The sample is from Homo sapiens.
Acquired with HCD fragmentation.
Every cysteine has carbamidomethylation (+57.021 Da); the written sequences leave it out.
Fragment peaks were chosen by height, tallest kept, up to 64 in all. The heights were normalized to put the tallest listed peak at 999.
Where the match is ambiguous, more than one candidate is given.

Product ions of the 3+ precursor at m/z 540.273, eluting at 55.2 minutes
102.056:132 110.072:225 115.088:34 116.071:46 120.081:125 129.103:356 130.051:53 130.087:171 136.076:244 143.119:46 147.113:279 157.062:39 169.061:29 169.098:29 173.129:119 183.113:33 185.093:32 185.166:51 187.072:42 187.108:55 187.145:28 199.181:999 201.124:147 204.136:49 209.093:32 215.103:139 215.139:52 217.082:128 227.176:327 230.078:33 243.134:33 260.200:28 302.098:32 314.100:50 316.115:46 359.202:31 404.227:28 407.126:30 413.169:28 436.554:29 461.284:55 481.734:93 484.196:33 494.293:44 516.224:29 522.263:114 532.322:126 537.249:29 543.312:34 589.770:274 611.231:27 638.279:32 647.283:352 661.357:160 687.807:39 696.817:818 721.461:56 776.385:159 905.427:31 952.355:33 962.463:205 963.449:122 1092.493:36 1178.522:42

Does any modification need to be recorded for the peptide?
No reportable modification.

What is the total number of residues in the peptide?
The peptide has 15 residues.

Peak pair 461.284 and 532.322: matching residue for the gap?
The gap equals 71.038 and corresponds to alanine (A), which has a residue mass of 71.037.

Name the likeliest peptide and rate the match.
LIVDSEGEDEAASRK [0.99]

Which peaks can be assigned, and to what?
[(199.181, "a2"), (696.817, "y13^2"), (129.103, "y1-H2O"), (647.283, "y12^2"), (227.176, "b2"), (147.113, "y1"), (589.770, "y11^2"), (962.463, "y9"), (130.087, "y1-NH3"), (776.385, "y7"), (215.103, "internal VD"), (102.056, "E immonium"), (217.082, "internal SE"), (532.322, "y5"), (481.734, "y9^2"), (461.284, "y4"), (187.108, "internal VD-CO"), (316.115, "internal EGE"), (1178.522, "y11"), (187.072, "internal EG"), (687.807, "y13-H2O^2"), (638.279, "y12-H2O^2"), (302.098, "internal GED"), (905.427, "y8"), (169.061, "internal EG-H2O"), (537.249, "y10-H2O^2")]

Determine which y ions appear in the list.
y1, y4, y5, y7, y8, y9, y11, y12 and y13.